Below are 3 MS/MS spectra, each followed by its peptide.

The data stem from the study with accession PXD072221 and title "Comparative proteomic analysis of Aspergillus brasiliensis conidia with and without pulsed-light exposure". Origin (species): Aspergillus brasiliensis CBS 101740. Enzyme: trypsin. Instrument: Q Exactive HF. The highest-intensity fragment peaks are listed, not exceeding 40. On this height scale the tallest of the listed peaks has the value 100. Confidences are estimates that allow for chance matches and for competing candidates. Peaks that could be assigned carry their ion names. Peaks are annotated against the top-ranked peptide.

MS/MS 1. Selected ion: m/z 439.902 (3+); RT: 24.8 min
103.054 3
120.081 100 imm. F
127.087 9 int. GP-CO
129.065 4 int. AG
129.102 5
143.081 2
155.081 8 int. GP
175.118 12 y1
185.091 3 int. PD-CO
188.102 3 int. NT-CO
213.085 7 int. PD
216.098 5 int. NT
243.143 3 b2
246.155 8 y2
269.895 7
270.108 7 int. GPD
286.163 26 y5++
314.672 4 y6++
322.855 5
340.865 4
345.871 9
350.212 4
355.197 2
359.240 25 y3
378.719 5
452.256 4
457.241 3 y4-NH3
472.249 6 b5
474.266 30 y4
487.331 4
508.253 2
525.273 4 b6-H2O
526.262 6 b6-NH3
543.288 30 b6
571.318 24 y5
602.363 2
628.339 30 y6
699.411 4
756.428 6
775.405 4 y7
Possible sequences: {"KNTAGAFGPDLAR": "90%"}

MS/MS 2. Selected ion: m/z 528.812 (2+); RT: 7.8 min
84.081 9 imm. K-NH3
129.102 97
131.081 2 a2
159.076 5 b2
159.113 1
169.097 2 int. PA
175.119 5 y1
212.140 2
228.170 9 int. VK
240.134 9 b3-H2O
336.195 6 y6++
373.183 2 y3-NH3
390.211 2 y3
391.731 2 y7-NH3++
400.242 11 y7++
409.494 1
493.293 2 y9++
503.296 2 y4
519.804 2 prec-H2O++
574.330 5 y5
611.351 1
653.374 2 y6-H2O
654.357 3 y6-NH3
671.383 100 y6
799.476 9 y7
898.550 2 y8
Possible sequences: {"ASVKPALSQR": "99%"}

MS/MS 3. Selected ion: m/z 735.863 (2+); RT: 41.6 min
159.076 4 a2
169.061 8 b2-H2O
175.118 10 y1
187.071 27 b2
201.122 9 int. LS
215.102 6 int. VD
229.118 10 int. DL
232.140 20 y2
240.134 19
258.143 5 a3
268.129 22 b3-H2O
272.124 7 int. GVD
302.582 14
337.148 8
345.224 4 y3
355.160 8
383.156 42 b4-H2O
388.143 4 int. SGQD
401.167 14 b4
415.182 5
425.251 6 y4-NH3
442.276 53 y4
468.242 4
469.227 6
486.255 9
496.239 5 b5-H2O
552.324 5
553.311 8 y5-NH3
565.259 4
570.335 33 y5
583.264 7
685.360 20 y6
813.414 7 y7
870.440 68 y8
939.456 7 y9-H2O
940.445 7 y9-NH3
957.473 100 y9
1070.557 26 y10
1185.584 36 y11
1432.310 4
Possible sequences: {"EGVDLSGQDQPLGR": "99%"}